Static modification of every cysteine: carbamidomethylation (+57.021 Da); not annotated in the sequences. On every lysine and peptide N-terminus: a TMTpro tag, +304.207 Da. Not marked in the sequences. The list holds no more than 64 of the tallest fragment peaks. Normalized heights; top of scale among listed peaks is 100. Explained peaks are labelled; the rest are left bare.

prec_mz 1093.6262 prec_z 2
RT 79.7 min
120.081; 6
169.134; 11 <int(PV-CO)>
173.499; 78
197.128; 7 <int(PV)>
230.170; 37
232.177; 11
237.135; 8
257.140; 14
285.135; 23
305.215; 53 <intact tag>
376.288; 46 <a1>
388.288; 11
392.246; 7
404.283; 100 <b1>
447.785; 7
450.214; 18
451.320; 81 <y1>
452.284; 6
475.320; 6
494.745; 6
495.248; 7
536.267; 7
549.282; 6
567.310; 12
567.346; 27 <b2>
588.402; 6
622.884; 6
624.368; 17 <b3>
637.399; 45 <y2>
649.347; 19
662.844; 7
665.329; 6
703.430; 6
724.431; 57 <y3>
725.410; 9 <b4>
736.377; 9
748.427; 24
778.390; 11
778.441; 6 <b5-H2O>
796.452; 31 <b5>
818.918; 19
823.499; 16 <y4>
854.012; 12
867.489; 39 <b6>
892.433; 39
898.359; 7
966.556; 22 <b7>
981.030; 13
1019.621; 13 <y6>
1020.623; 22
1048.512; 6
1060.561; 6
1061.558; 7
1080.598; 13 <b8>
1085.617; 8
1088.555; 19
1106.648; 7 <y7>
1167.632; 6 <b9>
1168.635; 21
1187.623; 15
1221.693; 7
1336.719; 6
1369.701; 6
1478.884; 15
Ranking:
1. VYGTAAVNSPVVSWK (confidence 99%)
Modifications: only the fixed ones
Elemental formula: C89[13C]14H162N20[15N]4O27
Calculated monoisotopic mass: 2185.2392 Da
Matched intensity: 51%
Observed mass: 2185.238 Da

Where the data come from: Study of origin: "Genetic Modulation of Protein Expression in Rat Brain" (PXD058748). The sample was taken from Rattus norvegicus. The sample: material: whole brain. Digestion: trypsin. Instrument used: Orbitrap Fusion. Fragmentation used: HCD.